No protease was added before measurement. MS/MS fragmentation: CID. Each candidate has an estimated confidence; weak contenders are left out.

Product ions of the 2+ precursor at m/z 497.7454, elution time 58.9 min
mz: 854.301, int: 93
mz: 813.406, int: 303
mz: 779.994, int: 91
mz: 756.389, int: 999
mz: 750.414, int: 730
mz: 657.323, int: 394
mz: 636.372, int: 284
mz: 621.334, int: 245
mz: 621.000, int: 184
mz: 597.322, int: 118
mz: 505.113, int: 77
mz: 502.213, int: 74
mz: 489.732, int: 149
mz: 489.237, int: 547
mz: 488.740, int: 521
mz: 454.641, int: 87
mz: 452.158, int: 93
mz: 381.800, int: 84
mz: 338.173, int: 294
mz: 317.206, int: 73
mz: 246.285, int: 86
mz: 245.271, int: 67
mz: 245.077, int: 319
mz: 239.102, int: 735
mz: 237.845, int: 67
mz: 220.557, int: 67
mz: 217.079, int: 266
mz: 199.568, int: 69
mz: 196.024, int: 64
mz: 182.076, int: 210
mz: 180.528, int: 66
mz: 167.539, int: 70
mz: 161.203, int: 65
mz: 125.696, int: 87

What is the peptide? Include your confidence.
DENGKIVGY, probability 99%

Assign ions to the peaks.
217.079 is a2, 239.102 is y2, 245.077 is b2, 338.173 is y3, 488.740 is precursor-H2O^2, 489.237 is precursor-NH3^2, 636.372 is y6, 657.323 is b6, 750.414 is y7, 756.389 is b7, 813.406 is b8

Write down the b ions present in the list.
b2, b6, b7 and b8.